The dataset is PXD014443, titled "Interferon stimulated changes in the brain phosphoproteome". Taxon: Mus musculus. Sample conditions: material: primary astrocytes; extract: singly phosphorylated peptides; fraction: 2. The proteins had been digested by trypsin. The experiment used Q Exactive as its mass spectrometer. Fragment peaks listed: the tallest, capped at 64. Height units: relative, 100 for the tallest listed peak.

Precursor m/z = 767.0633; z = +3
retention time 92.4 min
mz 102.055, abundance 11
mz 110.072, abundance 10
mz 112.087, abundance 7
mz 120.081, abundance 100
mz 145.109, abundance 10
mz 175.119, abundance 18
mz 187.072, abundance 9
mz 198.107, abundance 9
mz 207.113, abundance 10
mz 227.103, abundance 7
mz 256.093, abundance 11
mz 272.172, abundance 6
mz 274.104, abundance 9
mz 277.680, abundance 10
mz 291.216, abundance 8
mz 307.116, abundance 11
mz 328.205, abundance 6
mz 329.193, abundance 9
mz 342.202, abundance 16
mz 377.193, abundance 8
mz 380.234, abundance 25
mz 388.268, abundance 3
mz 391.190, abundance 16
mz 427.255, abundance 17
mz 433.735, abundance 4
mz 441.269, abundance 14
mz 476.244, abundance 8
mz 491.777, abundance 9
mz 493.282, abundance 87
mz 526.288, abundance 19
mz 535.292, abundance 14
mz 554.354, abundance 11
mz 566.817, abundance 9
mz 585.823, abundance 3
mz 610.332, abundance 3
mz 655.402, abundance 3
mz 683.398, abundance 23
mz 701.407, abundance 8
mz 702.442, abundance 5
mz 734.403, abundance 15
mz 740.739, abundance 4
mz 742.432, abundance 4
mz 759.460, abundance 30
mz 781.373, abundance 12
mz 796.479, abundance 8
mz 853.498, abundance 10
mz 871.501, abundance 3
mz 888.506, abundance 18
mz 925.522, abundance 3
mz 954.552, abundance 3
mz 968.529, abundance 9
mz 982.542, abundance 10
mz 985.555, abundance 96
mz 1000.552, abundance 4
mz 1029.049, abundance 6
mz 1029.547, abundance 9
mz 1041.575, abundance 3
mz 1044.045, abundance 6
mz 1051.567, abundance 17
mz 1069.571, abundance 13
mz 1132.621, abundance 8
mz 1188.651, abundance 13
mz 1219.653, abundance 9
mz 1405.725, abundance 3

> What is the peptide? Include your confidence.
[iTRAQ4plex]-RAS[Phospho]LEIGESFPEGTK[iTRAQ4plex]GPR
How sure: 0.99
Runners-up: nothing close

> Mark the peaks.
102.055 is E immonium, 112.087 is R-NH3 immonium, 120.081 is F immonium, 145.109 is whole tag, 175.119 is y1, 187.072 is internal GE, 227.103 is internal PE, 256.093 is internal GES-H2O, 272.172 is y2, 274.104 is internal GES, 277.680 is b4-H3PO4^2+, 329.193 is y3, 342.202 is b5-H3PO4^2+, 380.234 is y6^2+, 391.190 is b5^2+, 427.255 is b7-H3PO4^2+, 441.269 is b3-H3PO4, 476.244 is b7^2+, 491.777 is b8-H3PO4^2+, 493.282 is y8^2+, 535.292 is b9-H3PO4^2+, 554.354 is b4-H3PO4, 566.817 is y9^2+, 610.332 is y10^2+, 683.398 is b5-H3PO4, 702.442 is y5, 734.403 is precursor-H3PO4^3+, 742.432 is y6-NH3, 759.460 is y6, 781.373 is b5, 796.479 is b6-H3PO4, 853.498 is b7-H3PO4, 888.506 is y7, 968.529 is y8-NH3, 982.542 is b8-H3PO4, 985.555 is y8, 1069.571 is b9-H3PO4, 1132.621 is y9, 1219.653 is y10, 1405.725 is y12

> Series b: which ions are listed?
b5 and b7.